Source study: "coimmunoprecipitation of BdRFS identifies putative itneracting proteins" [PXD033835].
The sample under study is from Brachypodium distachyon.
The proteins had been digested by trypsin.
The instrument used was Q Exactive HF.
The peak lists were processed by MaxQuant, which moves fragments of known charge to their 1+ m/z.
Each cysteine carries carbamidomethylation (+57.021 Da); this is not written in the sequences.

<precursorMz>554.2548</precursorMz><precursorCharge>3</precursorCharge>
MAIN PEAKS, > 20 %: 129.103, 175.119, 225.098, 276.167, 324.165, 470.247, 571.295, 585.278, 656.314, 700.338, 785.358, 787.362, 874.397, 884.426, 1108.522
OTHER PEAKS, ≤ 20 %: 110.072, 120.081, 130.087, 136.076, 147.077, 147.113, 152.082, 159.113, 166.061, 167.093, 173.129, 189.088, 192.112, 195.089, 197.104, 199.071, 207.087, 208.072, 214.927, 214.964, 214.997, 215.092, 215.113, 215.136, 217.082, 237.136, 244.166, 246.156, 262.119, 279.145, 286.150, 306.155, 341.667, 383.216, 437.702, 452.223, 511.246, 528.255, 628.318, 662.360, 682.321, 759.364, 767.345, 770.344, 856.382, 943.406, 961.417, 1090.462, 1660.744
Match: (-17.03)-QGRPYAMSSETSHAR
Certainty: almost certain, 99%
Modified residues: cyclisation to pyroglutamate on the N-terminus
Calculated monoisotopic mass: 1659.7424 Da
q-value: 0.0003
Residues the ladder does not order: Q1-Y5
Ion assignments: y1 at 175.119, y2 at 246.156, y3 at 383.216, y3++ at 192.112, y4 at 470.247, y5 at 571.295, y5++ at 286.150, y6 at 700.338, b5 at 585.278, b6 at 656.314, b7 at 787.362, b8 at 874.397, b8++ at 437.702, b9 at 961.417, b10 at 1090.462, y6-H2O at 682.321, y6-H2O++ at 341.667, b8-H2O at 856.382, b9-H2O at 943.406, a6 at 628.318, a7 at 759.364, parent at 1660.744, internal TS at 189.088, internal SH-CO at 197.104, internal SE-H2O at 199.071, internal SH-H2O at 207.087, internal SE at 217.082, internal SH at 225.098, imm. H at 110.072, imm. Y at 136.076